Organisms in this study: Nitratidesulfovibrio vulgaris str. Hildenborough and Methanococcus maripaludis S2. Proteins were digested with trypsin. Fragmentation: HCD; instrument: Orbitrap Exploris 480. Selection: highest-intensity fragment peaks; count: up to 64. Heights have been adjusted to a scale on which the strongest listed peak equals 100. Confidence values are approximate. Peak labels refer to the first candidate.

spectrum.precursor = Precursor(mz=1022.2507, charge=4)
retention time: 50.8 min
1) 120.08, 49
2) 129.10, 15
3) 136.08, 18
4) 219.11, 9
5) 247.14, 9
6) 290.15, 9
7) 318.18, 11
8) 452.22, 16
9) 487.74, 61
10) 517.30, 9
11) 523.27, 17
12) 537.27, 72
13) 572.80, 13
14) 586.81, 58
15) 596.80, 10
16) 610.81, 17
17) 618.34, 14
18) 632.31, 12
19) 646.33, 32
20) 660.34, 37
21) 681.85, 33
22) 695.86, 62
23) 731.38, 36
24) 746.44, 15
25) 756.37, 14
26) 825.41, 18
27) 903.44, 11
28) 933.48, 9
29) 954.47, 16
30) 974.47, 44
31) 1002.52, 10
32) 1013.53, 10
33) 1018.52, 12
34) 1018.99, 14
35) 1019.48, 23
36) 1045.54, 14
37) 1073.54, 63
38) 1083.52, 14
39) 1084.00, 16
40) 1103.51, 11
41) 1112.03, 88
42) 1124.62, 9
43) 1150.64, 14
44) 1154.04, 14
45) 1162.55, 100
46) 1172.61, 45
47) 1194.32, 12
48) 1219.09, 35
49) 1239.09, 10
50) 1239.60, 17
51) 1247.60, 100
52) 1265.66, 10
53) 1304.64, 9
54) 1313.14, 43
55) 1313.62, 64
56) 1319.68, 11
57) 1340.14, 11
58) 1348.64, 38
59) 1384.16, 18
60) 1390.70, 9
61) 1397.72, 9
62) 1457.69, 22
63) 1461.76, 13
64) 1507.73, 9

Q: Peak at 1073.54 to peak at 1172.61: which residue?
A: The spacing of 99.07 matches valine (V), whose residue mass is 99.07.

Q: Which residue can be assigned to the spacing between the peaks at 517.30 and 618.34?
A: The spacing comes out at 101.04. That corresponds to threonine (T), residue mass 101.05.

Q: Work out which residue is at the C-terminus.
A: Lysine (K)

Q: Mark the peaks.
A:
120.08  b2-NH3++
129.10  y1-H2O+
136.08  Y immonium
219.11  int(FA)
247.14  int(VF)
290.15  int(FAA)
318.18  int(FAV)
452.22  b8++
487.74  b9++
517.30  y5+
537.27  b10++
586.81  b11++
618.34  y6+
660.34  b12++
695.86  b13++
731.38  b14++
746.44  y7+
756.37  b7+
825.41  b16++
903.44  b8+
954.47  y16++
974.47  b9+
1018.99  y17++
1019.48  y17++ M+1
1073.54  b10+
1083.52  y18++
1103.51  y19-NH3++
1112.03  y19++
1150.64  y10+
1154.04  y20-NH3++
1162.55  y20++
1172.61  b11+
1219.09  y21++
1239.09  y22-NH3++
1239.60  y22-NH3++ M+1
1247.60  y22++
1265.66  y11+
1319.68  b12+
1348.64  y24++
1384.16  y25++
1390.70  b13+
1457.69  y26++
1461.76  b14+

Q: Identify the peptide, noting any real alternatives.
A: VRGEGEQFAVVFAAMGITGEESNYFMDEFKKTGALEK (very strong, 99%)

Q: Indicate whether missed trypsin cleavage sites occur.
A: 3 skipped, after R2, K30 and K31.